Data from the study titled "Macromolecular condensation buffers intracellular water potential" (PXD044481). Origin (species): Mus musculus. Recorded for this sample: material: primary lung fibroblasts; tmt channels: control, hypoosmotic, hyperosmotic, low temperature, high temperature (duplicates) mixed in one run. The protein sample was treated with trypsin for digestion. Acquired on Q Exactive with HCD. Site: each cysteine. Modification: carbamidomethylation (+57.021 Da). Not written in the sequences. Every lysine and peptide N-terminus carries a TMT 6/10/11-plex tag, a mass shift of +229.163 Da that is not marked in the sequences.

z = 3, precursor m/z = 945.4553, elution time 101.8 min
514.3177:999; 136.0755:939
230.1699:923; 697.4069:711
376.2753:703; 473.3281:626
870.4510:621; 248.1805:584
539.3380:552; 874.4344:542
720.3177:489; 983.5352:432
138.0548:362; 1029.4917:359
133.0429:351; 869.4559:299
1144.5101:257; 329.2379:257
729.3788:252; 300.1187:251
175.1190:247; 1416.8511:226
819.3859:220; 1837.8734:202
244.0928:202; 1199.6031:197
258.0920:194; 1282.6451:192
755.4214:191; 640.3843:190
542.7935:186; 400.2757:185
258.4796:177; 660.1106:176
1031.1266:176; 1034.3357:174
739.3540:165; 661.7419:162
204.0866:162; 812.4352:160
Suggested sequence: VANPSGN(+0.98)LTDTYVQDCGDGTYK (confidence 99%)
Modified residues: deamidation on N7
Monoisotopic mass: 2833.3482 Da
Precursor error: -1.5 ppm
Matched intensity: 61%
Cleavages seen: 15 of 21
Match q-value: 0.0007
Protein: Filamin-A (Flna, Q8BTM8)
Taxon: Mus musculus
Measured neutral mass: 2833.344 Da
Order taken from the database: P4-G6, T9-D10, T11-Q14
Peaks accounted for: 133.0429 is immonium C(cam); 136.0755 is immonium Y; 230.1699 is tag ion; 244.0928 is internal QD; 329.2379 is b1; 376.2753 is y1; 400.2757 is b2; 514.3177 is b3; 539.3380 is y2; 640.3843 is y3; 697.4069 is y4; 755.4214 is b6; 812.4352 is y5; 869.4559 is y6; 870.4510 is b7; 983.5352 is b8; 1029.4917 is y7; 1144.5101 is y8; 1199.6031 is b10; 1282.6451 is b11-H2O